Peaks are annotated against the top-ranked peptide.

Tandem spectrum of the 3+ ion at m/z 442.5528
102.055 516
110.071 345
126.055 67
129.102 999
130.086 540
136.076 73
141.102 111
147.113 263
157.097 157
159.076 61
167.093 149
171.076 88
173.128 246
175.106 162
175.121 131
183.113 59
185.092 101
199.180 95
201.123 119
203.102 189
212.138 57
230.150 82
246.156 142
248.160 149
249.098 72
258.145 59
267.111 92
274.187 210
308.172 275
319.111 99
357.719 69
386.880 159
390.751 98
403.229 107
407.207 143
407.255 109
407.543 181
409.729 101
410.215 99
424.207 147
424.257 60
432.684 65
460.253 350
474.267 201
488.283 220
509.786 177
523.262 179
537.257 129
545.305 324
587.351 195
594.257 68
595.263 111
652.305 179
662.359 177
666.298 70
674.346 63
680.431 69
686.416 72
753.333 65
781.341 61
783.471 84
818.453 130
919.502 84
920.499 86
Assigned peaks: 175.121 [y1]; 274.187 [y2]; 403.229 [y3]; 474.267 [y4]; 545.305 [y5]; 674.346 [y6]; 308.172 [b2]; 523.262 [b4]; 652.305 [b5]; 781.341 [b6]; 167.093 [a1]; 102.055 [imm(E)]; 110.071 [imm(H)]
Best match: H(cam)LTNEEAAEVR, probability 50%; or (cam)-HLTNEEAAEVR, probability 20%
Measured neutral mass: 1324.637 Da

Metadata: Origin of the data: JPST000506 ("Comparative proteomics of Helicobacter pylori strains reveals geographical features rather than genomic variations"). Experimental condition: organism: Helicobacter pylori. Cleaved with trypsin.